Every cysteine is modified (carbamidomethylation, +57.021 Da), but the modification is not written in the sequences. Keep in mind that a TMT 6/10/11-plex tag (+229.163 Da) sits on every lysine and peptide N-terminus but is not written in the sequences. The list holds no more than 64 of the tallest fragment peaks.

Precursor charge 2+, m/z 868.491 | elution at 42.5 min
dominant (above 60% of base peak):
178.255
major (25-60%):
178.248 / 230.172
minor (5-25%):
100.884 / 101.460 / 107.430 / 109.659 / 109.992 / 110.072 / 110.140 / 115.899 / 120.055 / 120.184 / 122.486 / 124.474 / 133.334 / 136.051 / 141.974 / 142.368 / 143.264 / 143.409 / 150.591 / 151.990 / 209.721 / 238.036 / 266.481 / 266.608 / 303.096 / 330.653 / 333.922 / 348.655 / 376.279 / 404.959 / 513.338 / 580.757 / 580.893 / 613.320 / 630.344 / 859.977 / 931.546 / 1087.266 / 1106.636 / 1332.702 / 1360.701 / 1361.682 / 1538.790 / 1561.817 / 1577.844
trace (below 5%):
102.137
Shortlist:
#1 REDLNHTGAHK: probable, 90%
Molecular formula: C68[13C]8H124N22[15N]2O22 | Share of listed intensity explained: 29% | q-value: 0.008 | From protein: Tryptophan synthase beta chain (trpB, B8FVH6) | Location: 84-94 | Taxon: Desulfitobacterium hafniense | Observed mass: 1734.967 Da | Stretches of unproven order: R1-D3, L4-A9
Ions assigned: imm(H) 110.072, tag ion 230.172, y1 376.279, y2 513.338, b3-NH3 613.320, b3 630.344, precursor-NH3(2+) 859.977, y8 1106.636, y10-H2O 1332.702, b10 1360.701

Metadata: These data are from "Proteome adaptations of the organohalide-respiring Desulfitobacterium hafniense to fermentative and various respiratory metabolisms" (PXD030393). Taxonomy: Desulfitobacterium hafniense DCB-2. The sample: strain: DCB-2; material: cells; extract: OFF-Gel peptide fraction; fraction: 10. For digestion, trypsin was used. Instrument: Orbitrap Fusion Lumos; fragmentation: HCD.